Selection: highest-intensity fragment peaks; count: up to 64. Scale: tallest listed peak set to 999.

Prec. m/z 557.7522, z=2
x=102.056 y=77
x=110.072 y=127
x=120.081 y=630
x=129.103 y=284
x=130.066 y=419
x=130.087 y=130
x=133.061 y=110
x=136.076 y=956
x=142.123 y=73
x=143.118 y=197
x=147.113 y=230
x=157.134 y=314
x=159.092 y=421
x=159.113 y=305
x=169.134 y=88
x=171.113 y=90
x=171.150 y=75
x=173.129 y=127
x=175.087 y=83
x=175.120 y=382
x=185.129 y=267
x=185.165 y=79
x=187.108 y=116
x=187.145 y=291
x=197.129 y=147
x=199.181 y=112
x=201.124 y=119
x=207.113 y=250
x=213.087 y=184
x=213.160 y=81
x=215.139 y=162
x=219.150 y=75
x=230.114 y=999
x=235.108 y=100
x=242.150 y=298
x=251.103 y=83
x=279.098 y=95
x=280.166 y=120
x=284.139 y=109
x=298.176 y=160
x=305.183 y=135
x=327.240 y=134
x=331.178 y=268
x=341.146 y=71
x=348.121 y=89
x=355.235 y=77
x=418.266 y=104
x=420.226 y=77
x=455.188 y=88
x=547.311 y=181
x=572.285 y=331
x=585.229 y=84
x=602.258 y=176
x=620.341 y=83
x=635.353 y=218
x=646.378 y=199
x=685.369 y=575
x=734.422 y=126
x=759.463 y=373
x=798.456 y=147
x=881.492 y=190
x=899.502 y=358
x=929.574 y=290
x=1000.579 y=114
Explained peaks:
- y1+ +N, 133.061
- y2+ +P, 230.114
- b2+ +PD, 213.087
- b4+ +GA, 341.146
- b5+ +N, 455.188
- b6+ +F, 602.258
- b6-NH3+, 585.229
- imm F, 120.081
- imm W, 159.092
Putative IDs:
  PDGANFPWPN 99%
Modified residues: none
Elemental formula: C52H67N13O15
Explained intensity: 21%
Bonds covered: 6 of 9
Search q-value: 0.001
Protein match: Tryparedoxin (O77404)
Residues: 135-144
Precursor neutral mass: 1113.490 Da
Termini: one end was not made by the enzyme
Residues the ladder does not order: P1-D2, G3-A4, P7-W8

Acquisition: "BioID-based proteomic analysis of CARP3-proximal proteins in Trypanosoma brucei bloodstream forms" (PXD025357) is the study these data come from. The sample was obtained from Trypanosoma brucei. Protease used: trypsin. Note that the instrument was Q Exactive. Fragment m/z values are singly charged equivalents where a charge could be assigned, and as recorded otherwise.